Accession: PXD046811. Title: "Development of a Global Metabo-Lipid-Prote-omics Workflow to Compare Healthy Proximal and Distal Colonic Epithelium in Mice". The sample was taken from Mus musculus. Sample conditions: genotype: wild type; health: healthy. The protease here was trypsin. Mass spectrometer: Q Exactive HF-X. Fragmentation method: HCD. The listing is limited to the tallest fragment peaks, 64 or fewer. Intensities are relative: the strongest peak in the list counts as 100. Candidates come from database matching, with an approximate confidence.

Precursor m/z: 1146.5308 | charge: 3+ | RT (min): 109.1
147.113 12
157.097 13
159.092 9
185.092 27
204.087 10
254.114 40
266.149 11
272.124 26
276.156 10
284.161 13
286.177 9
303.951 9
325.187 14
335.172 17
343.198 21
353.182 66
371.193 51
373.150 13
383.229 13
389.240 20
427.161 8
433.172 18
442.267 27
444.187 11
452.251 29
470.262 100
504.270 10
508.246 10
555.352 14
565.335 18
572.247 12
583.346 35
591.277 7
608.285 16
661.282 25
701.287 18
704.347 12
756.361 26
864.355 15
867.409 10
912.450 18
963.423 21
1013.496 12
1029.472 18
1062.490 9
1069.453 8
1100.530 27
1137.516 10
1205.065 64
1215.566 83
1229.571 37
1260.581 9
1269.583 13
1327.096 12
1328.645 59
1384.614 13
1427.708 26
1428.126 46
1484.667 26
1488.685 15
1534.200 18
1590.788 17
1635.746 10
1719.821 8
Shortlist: {"SPSVVISDDEPGYDLDLFC(+57.02)IPNHYAEDLEK": 0.99}
Mods: carbamidomethylation on C19 | Chemical formula: C152H225N35O54S | Theoretical neutral mass: 3436.5657 Da | Error: +1.4 ppm | Bonds covered: 19 of 29 | Source protein: Hypoxanthine-guanine phosphoribosyltransferase (Hprt1, P00493) | Organism: Mus musculus
Ions assigned: [(147.113, "y(1)"), (276.156, "y(2)"), (389.240, "y(3)"), (504.270, "y(4)"), (704.347, "y(6)"), (867.409, "y(7)"), (1215.566, "y(10)"), (608.285, "y(10)^2"), (1328.645, "y(11)"), (1488.685, "y(12)"), (1635.746, "y(13)"), (1205.065, "y(20)^2"), (1269.583, "y(21)^2"), (1327.096, "y(22)^2"), (1384.614, "y(23)^2"), (1428.126, "y(24)^2"), (1484.667, "y(25)^2"), (1534.200, "y(26)^2"), (185.092, "b(2)"), (272.124, "b(3)"), (371.193, "b(4)"), (470.262, "b(5)"), (583.346, "b(6)"), (1029.472, "b(10)"), (1260.581, "y(21)-18^2"), (254.114, "b(3)-18"), (353.182, "b(4)-18"), (452.251, "b(5)-18"), (565.335, "b(6)-18"), (157.097, "a(2)"), (343.198, "a(4)"), (442.267, "a(5)"), (555.352, "a(6)"), (266.149, "int(PSV-18)"), (284.161, "int(PSV)"), (286.177, "int(SVV)"), (325.187, "int(IPN)"), (383.229, "int(PSVV)"), (433.172, "int(PGYD)"), (661.282, "int(PGYDLD)")]
Probably co-isolated: WGEAGAEYVVESTGVFTTMEK (2+), giving b(3) 373.150, b(4) 444.187, y(4) 508.246, b(6) 572.247, b(7) 701.287, y(6) 756.361, b(8) 864.355, y(8) 912.450, b(9) 963.423, y(9) 1013.496, b(10) 1062.490, y(10) 1100.530, y(11) 1229.571, y(13) 1427.708, y(15) 1719.821